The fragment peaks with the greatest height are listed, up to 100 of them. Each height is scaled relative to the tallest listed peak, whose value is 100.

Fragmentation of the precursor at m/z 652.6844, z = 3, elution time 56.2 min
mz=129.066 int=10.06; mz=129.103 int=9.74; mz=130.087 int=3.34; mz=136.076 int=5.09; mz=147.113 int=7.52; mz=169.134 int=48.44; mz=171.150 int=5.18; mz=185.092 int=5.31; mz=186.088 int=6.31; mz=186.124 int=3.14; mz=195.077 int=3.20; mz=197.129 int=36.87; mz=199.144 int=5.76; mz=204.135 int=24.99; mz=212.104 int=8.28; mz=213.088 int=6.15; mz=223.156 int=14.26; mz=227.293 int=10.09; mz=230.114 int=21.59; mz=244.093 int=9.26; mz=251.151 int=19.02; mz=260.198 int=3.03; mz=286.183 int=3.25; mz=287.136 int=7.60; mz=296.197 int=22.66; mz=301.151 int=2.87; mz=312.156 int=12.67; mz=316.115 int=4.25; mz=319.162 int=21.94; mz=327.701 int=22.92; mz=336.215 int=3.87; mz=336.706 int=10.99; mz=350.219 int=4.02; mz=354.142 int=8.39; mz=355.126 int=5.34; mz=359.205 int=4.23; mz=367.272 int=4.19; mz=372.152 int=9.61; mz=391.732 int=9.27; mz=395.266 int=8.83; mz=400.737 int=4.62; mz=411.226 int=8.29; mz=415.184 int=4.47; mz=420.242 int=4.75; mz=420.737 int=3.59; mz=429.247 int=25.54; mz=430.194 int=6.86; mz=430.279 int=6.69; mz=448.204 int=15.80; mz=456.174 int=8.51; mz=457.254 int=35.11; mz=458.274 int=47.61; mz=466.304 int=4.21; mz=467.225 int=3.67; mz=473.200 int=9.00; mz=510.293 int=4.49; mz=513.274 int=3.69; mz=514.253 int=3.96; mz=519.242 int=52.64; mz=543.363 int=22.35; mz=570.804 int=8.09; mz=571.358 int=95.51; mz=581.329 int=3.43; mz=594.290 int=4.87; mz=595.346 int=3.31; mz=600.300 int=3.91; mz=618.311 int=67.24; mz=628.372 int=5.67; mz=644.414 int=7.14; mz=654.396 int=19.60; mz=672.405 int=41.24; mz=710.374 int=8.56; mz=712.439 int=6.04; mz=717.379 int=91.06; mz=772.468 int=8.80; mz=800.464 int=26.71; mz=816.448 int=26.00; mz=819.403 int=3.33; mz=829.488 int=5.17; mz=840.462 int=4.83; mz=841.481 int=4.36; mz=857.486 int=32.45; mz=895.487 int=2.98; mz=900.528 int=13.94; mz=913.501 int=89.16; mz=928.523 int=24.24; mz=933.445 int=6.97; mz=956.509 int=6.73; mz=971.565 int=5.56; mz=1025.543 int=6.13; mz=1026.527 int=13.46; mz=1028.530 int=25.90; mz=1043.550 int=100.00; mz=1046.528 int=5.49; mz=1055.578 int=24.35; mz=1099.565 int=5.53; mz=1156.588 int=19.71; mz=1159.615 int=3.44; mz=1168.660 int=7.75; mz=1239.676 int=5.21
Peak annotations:
| m/z | ion |
|---|---|
| 147.113 | y1 |
| 204.135 | y2 |
| 319.162 | y3 |
| 448.204 | y4 |
| 519.242 | y5 |
| 618.311 | y6 |
| 717.379 | y7 |
| 816.448 | y8 |
| 913.501 | y9 |
| 457.254 | y9(2+) |
| 1028.530 | y10 |
| 1099.565 | y11 |
| 1156.588 | y12 |
| 359.205 | b3 |
| 458.274 | b4 |
| 571.358 | b5 |
| 286.183 | b5(2+) |
| 672.405 | b6 |
| 336.706 | b6(2+) |
| 800.464 | b7 |
| 400.737 | b7(2+) |
| 857.486 | b8 |
| 429.247 | b8(2+) |
| 928.523 | b9 |
| 1043.550 | b10 |
| 570.804 | b11(2+) |
| 1239.676 | b12 |
| 129.103 | y1-18 |
| 130.087 | y1-17 |
| 186.124 | y2-18 |
| 301.151 | y3-18 |
| 430.194 | y4-18 |
| 600.300 | y6-18 |
| 895.487 | y9-18 |
| 654.396 | b6-18 |
| 327.701 | b6-18(2+) |
| 391.732 | b7-18(2+) |
| 840.462 | b8-17 |
| 420.242 | b8-18(2+) |
| 420.737 | b8-17(2+) |
| 1025.543 | b10-18 |
| 1026.527 | b10-17 |
| 513.274 | b10-18(2+) |
| 430.279 | a4 |
| 543.363 | a5 |
| 644.414 | a6 |
| 772.468 | a7 |
| 829.488 | a8 |
| 900.528 | a9 |
| 129.066 | internal-GA |
| 169.134 | internal-PV-28 |
| 171.150 | internal-VV-28 |
| 185.092 | internal-DP-28 |
| 186.088 | internal-QG |
| 197.129 | internal-PV |
| 199.144 | internal-VV |
| 212.104 | internal-TQ-18 |
| 213.088 | internal-DP |
| 230.114 | internal-TQ |
| 244.093 | internal-GAD |
| 287.136 | internal-TQG |
| 296.197 | internal-PVV |
| 312.156 | internal-DPV |
| 316.115 | internal-AED |
| 372.152 | internal-QGAD |
| 395.266 | internal-PVVV |
| 411.226 | internal-DPVV |
| 415.184 | internal-VAED |
| 466.304 | internal-PVVVA |
| 595.346 | internal-PVVVAE |
Peptide candidates:
* RTTVITQGADPVVVAEDGK - 99%
Modified residues: none
Formula: C83H142N24O30
Monoisotopic mass: 1955.0324 Da
Precursor error: -0.5 ppm
Share of listed intensity explained: 87%
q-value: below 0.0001

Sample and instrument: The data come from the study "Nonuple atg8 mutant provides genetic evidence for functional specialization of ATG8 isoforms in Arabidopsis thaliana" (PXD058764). Species: Arabidopsis thaliana. The protease used was trypsin. Acquisition details: instrument Orbitrap Exploris 480, fragmentation HCD.